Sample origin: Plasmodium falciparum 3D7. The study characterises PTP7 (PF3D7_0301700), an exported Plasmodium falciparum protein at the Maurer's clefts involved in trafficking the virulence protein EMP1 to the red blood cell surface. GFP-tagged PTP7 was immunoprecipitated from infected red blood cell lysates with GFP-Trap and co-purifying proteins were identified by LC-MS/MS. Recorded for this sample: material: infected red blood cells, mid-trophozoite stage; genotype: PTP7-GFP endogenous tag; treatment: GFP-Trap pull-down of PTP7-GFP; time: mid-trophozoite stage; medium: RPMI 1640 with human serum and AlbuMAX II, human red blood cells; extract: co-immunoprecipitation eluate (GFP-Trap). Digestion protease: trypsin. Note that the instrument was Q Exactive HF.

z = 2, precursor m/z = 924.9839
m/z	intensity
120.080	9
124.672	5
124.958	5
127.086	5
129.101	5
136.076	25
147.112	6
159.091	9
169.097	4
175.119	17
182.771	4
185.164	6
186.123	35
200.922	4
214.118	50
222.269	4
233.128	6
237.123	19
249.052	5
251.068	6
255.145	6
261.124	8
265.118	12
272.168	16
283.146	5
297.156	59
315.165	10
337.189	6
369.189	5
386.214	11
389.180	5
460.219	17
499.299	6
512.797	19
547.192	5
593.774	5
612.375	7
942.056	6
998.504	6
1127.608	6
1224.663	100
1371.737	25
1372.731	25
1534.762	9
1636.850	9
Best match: NVTYFPSNSNILLNPR
Confidence: very high
Modifications: none; Elemental formula: C83H129N23O25; Calculated monoisotopic mass: 1847.9530 Da; Share of listed intensity explained: 75%; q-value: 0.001; Source protein: Prohibitin (PF3D7_0829200, Q8IBC3); Position in protein: 255-270; Species: Plasmodium falciparum; Order not fixed by the main ion series: N1-V2, S7-I11
Peaks accounted for:
120.080	9	imm. F
124.672	5	n/a
124.958	5	n/a
127.086	5	n/a
129.101	5	n/a
136.076	25	imm. Y
147.112	6	n/a
159.091	9	n/a
169.097	4	n/a
175.119	17	y1
182.771	4	n/a
185.164	6	n/a
186.123	35	a2
200.922	4	n/a
214.118	50	b2
222.269	4	n/a
233.128	6	n/a
237.123	19	int(TY-28)
249.052	5	n/a
251.068	6	n/a
255.145	6	y2-17
261.124	8	n/a
265.118	12	int(TY)
272.168	16	y2
283.146	5	n/a
297.156	59	b3-18
315.165	10	b3
337.189	6	n/a
369.189	5	y3-17
386.214	11	y3
389.180	5	n/a
460.219	17	b4-18
499.299	6	y4
512.797	19	n/a
547.192	5	n/a
593.774	5	n/a
612.375	7	y5
942.056	6	n/a
998.504	6	n/a
1127.608	6	y10
1224.663	100	y11
1371.737	25	y12
1372.731	25	y12 13C
1534.762	9	n/a
1636.850	9	n/a